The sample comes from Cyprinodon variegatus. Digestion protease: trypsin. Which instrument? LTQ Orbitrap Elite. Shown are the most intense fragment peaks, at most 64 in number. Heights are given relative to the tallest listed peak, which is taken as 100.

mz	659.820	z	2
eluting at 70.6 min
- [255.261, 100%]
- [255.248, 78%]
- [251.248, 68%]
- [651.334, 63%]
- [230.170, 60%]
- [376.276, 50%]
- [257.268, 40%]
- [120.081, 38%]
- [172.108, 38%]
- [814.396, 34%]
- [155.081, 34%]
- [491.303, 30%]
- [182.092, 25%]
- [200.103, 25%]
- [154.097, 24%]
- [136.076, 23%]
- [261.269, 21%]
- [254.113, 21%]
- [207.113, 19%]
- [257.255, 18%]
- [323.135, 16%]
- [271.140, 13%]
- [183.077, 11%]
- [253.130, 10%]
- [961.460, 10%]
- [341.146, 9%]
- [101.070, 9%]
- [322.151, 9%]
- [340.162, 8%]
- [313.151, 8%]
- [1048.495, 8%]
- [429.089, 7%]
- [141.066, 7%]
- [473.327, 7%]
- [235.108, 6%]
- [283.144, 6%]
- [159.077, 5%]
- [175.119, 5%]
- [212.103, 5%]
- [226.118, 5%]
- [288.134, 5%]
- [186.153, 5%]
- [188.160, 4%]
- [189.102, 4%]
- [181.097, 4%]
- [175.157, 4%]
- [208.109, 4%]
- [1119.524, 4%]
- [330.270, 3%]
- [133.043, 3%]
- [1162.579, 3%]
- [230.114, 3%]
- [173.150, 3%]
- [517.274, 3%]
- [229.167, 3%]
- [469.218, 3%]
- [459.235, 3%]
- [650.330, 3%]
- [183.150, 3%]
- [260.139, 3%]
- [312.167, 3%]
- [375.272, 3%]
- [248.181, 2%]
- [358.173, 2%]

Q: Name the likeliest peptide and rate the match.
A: QAASFYC(cam)DK(tmt), 99%

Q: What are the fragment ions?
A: 376.276: y1; 491.303: y2; 651.334: y3; 814.396: y4; 961.460: y5; 1048.495: y6; 200.103: b2; 271.140: b3; 358.173: b4; 182.092: b2-H2O; 183.077: b2-NH3; 253.130: b3-H2O; 254.113: b3-NH3; 340.162: b4-H2O; 341.146: b4-NH3; 101.070: a1; 172.108: a2; 141.066: AS-H2O internal; 159.077: AS internal; 207.113: SF-CO internal; 212.103: AAS-H2O internal; 230.114: AAS internal; 235.108: SF internal; 120.081: imm(F); 133.043: imm(C(cam)); 136.076: imm(Y); 230.170: cleaved tag

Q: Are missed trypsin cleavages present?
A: Missed cleavages: none.